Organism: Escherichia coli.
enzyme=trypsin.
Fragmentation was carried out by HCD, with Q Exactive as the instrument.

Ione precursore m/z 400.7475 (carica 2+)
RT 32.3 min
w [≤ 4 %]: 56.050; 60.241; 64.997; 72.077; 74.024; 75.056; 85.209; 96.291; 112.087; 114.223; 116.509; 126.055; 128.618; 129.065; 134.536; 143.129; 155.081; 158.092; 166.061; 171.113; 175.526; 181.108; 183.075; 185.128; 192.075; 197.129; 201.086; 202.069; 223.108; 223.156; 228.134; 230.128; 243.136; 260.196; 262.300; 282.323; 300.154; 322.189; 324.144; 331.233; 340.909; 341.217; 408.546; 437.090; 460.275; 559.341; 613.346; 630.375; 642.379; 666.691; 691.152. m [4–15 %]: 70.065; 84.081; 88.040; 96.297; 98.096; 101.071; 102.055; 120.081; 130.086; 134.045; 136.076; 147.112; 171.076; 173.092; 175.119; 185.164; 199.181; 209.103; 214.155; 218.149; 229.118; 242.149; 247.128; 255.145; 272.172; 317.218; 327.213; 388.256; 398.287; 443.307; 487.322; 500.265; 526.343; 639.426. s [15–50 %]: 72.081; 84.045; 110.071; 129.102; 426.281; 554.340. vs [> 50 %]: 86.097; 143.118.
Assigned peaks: [(147.112, "y1"), (218.149, "y2"), (331.233, "y3"), (460.275, "y4"), (559.341, "y5"), (630.375, "y6"), (171.113, "b1"), (242.149, "b2"), (341.217, "b3"), (129.102, "y1-H2O"), (130.086, "y1-NH3"), (143.118, "a1"), (214.155, "a2"), (300.154, "internal AVE"), (72.081, "imm V"), (84.045, "imm E-H2O"), (84.081, "imm K-NH3"), (86.097, "imm L/I"), (102.055, "imm E")]
Best candidate: (+57.02)-LAVELAK, 70%